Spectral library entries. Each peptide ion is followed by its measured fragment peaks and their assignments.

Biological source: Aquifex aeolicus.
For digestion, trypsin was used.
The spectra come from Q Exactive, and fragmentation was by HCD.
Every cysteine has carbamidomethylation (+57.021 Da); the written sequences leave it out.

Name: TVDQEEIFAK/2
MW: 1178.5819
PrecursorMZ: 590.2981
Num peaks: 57
171.113 31
173.128 999 a2
175.118 77
181.108 42
185.165 24
192.076 29
197.128 29
201.123 230 b2
204.135 22
209.103 161
213.160 19
215.139 45 int EI-CO
218.150 90 y2
233.093 20
240.134 28
243.133 21 int EI
244.093 59 int DQ
244.164 24
250.118 25
251.101 21
261.087 16
266.124 66
278.114 23
298.141 20 b3-H2O
316.150 33 b3
355.201 21
365.218 172 y3
372.187 81
373.136 37 int DQE
478.301 83 y4
502.177 97 int DQEE
508.252 21
541.323 25
554.323 53
564.279 22
572.319 96
573.304 22
573.831 19
600.385 28
607.347 55 y5
615.263 46
671.426 51
690.146 20
719.368 25 y6-NH3
726.453 60
736.393 106 y6
800.463 58
832.437 47
847.419 46 y7-NH3
861.410 24
864.446 75 y7
931.503 23
962.450 36 b8
970.565 218
979.471 570 y8
1018.543 41
1078.544 32 y9
ID confidence: confident

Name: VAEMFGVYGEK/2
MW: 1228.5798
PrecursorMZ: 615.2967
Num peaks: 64
171.113 999 b2
172.071 129
175.119 326
183.149 126
185.092 102
185.164 146
197.127 109
199.180 220
201.087 223
201.123 221
204.134 188
207.112 102
211.144 133
213.160 188
215.139 234
227.175 127
228.132 138
229.118 179
235.108 160
246.181 101
257.124 431
258.146 113 y2-H2O
260.197 95
270.181 200
271.140 251
284.196 182
300.154 514 b3
332.126 95 int AEM
333.177 306 y3
339.202 252
342.213 101
359.265 108
370.208 556
386.210 220
387.188 96
403.226 506
404.216 209
458.200 258
468.246 131
469.275 146
496.239 606 y4
571.281 173
595.305 110 y5
607.332 121
648.277 304
652.328 780 y6
684.367 140
724.373 137
724.876 246
761.371 242
799.399 811 y7
809.402 97
812.466 137
848.398 597
850.397 110
873.477 153
875.482 107
930.438 621 y8
961.479 385
1008.473 108
1041.478 98 y9-H2O
1059.482 609 y9
1130.520 426 y10
1131.550 265
ID confidence: confident

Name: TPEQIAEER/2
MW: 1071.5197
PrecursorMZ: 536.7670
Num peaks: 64
153.103 55
155.080 37
158.092 26 y1-NH3
171.113 403 a2
175.119 207 y1
181.097 46 b2-H2O
197.127 18
199.108 542 b2
201.085 21 int AE
212.103 15
214.154 16 int QI-CO
227.102 331 int PE
240.097 99 int EQ-H2O
241.081 15
242.150 22 int QI
244.128 25
258.108 73 int EQ
266.113 25
269.123 14
287.135 28 y2-NH3
292.128 25
299.060 60
304.161 461 y2
310.139 158 b3-H2O
325.185 20
327.166 19
328.150 179 b3
345.176 66
353.180 45 int EQI-H2O
355.161 295 int PEQ
364.191 44 y6-H2O^2
371.195 17 int EQI
398.166 18
415.192 16 y3-H2O
424.219 17
428.212 27 a4
433.203 193 y3
438.199 36 b4-H2O
439.182 27 b4-NH3
440.251 38
456.209 200 b4
468.242 78 int PEQI
477.239 83 y8-H2O^2
477.731 164 y8-NH3^2
486.243 999 y8^2
504.241 856 y4
527.762 82 p-H2O^2
541.298 40 a5
551.282 17 b5-H2O
569.295 70 b5
600.301 21 y5-NH3
617.325 790 y5
622.317 20 b6-H2O
640.334 25 b6
668.325 19 int PEQIAE
727.371 67 y6-H2O
728.357 214 y6-NH3
745.383 841 y6
769.374 18 b7
839.390 38
856.416 160 y7-H2O
874.425 955 y7
884.402 28
971.478 190 y8
ID confidence: confident

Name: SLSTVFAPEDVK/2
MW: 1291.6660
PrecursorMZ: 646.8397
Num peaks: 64
159.091 100
161.091 35 int ST-CO
171.077 93 int ST-H2O
173.128 947 a2
175.118 45
183.113 38 b2-H2O
187.086 79
189.087 52 int ST
197.129 47
201.123 538 b2
224.140 46
227.102 53 int PE
246.181 137 y2
247.145 31 int VF
252.134 53
258.161 108
270.144 259 b3-H2O
272.171 35
282.181 42
286.154 87
288.156 126 b3
339.166 35
342.129 234 int PED
353.181 201
357.177 37
361.206 69 y3
371.192 272 b4-H2O
373.219 237
389.206 33 b4
413.165 46 int APED
413.213 47
424.256 36
425.244 35
434.245 32
441.197 138 int PEDV
442.268 36
452.251 110
470.261 101 b5-H2O
484.240 32
488.247 68
512.238 39
560.233 49
569.291 61 y5-H2O
587.303 864 y5
643.346 44
658.340 427 y6
659.326 99
730.377 39
731.352 134
772.420 88
797.451 63
805.408 999 y7
829.440 39
830.448 41
846.370 127
904.476 273 y8
928.507 50
929.504 55
1005.525 155 y9
1006.388 262
1039.516 33
1056.539 46
1092.557 367 y10
1165.627 41
ID confidence: confident

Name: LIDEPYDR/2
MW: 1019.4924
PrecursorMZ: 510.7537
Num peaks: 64
157.133 64
171.149 24
175.119 205 y1
183.076 20
183.112 20
185.127 32
189.635 20
199.180 721 a2
200.102 31
201.122 24 int ID-CO
207.112 57
209.091 41
218.149 56
223.155 27
226.119 67
227.176 133 b2
229.118 29 int ID
230.077 22
235.106 31
244.128 40
245.076 61 int DE
251.148 28
261.156 35
263.139 33
275.633 25 y4^2
336.046 24
342.202 78 b3
373.171 22
374.240 20
394.169 21
421.627 22
453.215 23
453.275 27
456.176 24
458.266 21
481.771 23
501.253 37
533.236 76 y4-NH3
544.355 24
550.262 518 y4
575.807 33
603.333 24
611.330 31
648.406 71
661.294 47 y5-H2O
666.347 48
675.371 23
679.305 273 y5
701.424 22
705.353 30
708.353 20
731.404 22
742.368 21
772.394 43
777.314 30
777.454 99
788.384 32
792.396 26
794.331 999 y6
806.842 21
885.488 26
907.415 143 y7
916.514 34
987.541 35
ID confidence: confident